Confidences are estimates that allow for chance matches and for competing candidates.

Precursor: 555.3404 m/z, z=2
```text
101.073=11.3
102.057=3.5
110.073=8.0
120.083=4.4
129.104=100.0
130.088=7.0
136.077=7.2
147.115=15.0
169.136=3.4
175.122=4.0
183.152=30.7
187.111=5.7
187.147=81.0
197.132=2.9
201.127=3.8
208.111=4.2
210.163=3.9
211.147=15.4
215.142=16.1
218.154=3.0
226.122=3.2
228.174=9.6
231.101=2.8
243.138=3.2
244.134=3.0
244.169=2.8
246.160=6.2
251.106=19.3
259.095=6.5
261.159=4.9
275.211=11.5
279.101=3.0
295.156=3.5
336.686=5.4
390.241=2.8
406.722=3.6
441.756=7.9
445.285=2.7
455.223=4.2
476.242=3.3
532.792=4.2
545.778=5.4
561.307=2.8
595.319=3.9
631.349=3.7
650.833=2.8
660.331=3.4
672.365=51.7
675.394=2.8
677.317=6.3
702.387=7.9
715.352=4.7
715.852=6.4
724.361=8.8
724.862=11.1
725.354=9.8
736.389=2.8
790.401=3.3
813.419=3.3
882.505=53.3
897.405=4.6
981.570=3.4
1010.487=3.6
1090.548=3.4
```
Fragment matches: 147.12 is y(1) | 218.15 is y(2) | 476.24 is y(4) | 672.37 is y(6) | 336.69 is y(6)^2 | 882.51 is y(8) | 441.76 is y(8)^2 | 981.57 is y(9) | 228.17 is b(2) | 129.10 is y(1)-18 | 130.09 is y(1)-17 | 201.13 is y(2)-17 | 210.16 is b(2)-18 | 211.15 is b(2)-17 | 455.22 is int PVEE | 102.06 is Imm-E
Peptide: KVPIPVEEAK, 99%
Mods: none
Formula: C51H88N12O15
Calculated mass: 1108.6492 Da
Error: +15.3 ppm
Intensity explained: 44%
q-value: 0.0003
Residues whose order the peaks leave open: P3-I4, P5-V6
Probable co-eluting peptide: TLEEVGDKLGDDDKK/3 at m/z 554.62, with 215.14 is b(2) | 275.21 is y(2) | 390.24 is y(3) | 677.32 is y(6) | 790.40 is y(7) | 1090.55 is y(10)

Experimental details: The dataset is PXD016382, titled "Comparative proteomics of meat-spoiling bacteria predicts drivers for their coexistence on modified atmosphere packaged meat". Sample details: material: bacterial cells; medium: meat simulation medium; time: exponential growth phase. Digestion was done with trypsin. Data were collected with HCD fragmentation on Q Exactive HF-X.